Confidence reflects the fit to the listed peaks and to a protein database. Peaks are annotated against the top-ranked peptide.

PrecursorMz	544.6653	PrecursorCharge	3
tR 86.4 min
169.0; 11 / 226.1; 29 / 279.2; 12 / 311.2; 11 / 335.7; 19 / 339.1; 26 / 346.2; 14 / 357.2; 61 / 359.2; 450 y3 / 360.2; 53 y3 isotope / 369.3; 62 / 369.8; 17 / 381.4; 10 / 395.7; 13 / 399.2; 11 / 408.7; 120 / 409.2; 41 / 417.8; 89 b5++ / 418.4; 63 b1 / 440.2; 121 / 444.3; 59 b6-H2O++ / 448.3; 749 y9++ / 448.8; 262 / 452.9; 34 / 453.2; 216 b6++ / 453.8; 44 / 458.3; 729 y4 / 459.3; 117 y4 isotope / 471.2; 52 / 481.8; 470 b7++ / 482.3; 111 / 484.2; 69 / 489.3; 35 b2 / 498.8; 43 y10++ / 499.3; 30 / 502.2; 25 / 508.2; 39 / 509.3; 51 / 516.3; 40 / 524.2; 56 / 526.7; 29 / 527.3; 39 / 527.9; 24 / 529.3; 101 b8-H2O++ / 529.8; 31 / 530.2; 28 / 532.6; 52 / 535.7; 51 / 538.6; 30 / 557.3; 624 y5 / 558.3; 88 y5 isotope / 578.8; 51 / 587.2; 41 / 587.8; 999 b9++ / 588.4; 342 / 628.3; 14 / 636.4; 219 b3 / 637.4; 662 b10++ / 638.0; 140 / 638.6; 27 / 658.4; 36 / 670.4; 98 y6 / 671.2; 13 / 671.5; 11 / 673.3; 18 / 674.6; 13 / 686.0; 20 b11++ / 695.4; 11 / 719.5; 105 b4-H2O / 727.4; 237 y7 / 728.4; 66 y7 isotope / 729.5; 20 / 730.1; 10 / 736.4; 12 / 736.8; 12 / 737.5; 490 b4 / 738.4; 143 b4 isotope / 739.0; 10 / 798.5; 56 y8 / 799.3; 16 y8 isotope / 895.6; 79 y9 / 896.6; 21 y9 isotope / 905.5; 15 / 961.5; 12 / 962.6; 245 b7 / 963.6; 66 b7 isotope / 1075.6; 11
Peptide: [TMTpro]-IAFTPAGLVVPSR
Confidence: near certain
PTMs: a TMTpro tag on the N-terminus
Monoisotopic mass: 1630.9731 Da
Intensity explained: 75%
Bond coverage: 11 of 12
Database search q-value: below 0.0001
Observed mass: 1630.974 Da

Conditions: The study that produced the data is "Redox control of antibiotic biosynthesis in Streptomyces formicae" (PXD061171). The sample was obtained from Streptomyces formicae. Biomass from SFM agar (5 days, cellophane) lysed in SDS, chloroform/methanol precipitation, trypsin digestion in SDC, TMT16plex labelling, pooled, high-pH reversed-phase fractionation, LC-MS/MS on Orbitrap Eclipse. Sample conditions: material: whole-cell biomass; medium: SFM agar; time: 5 days growth. Peptides were produced with trypsin as the protease. Setup: Orbitrap Eclipse, CID. Fragment masses are of low resolution, good to about 0.5 m/z.